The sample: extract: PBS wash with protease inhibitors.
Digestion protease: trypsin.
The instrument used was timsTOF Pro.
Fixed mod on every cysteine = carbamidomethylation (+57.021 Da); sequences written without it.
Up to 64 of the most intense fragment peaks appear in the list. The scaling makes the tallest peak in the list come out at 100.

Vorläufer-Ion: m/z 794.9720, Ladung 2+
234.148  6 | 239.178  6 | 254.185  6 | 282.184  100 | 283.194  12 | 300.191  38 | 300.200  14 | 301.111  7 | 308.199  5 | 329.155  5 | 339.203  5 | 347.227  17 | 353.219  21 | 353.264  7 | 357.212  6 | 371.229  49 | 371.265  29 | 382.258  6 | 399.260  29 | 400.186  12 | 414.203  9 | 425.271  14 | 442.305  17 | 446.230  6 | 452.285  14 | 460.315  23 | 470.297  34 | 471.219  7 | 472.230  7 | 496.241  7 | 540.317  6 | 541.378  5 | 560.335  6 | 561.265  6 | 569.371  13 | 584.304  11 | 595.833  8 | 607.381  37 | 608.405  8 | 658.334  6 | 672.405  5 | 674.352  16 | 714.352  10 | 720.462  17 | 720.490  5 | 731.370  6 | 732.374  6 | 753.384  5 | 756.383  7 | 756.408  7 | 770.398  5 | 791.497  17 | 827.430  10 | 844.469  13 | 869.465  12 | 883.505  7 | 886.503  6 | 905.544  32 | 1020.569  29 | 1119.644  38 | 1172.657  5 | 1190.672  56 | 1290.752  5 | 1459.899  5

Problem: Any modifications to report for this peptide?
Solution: No, there is none to report.

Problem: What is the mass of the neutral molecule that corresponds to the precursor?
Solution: With 1.00728 as the proton mass, (m/z − 1.00728) × 2 = 1587.929 Da.

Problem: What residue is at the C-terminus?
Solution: Lysine (K).

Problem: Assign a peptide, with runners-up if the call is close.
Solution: VSLVAVDNAIFLLSK
Estimated confidence: 99%
Close rivals: none close

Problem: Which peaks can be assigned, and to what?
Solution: y2+ at 234.148 | b3-H2O+ at 282.184 | b3+ at 300.191 | internal DNA at 301.111 | y3+ at 347.227 | internal SLVA at 371.229 | a4+ at 371.265 | b4+ at 399.260 | y4-H2O+ at 442.305 | b5-H2O+ at 452.285 | y4+ at 460.315 | b5+ at 470.297 | y10++ at 560.335 | b6+ at 569.371 | y11++ at 595.833 | y5+ at 607.381 | y6+ at 720.462 | y7+ at 791.497 | b9+ at 869.465 | y8+ at 905.544 | y9+ at 1020.569 | y10+ at 1119.644 | y11-H2O+ at 1172.657 | y11+ at 1190.672